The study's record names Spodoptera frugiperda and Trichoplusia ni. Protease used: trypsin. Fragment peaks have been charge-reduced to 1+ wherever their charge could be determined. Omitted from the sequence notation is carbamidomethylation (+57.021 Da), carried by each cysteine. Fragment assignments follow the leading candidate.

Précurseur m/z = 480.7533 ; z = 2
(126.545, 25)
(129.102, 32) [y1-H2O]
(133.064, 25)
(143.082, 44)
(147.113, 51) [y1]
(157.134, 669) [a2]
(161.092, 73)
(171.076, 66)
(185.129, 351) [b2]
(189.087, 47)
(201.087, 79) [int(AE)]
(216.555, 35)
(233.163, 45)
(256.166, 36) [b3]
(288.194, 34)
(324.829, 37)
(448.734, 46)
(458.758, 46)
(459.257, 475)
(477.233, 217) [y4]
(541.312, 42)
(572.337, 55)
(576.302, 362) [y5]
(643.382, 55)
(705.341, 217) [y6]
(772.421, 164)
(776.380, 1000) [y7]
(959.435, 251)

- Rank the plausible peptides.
  ALAEVSQDK (confidence 99%)

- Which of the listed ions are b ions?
  b2 and b3.

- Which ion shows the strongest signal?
  You are looking at y7 at m/z 776.380, which corresponds to the last 7 residues (AEVSQDK), charge 1+.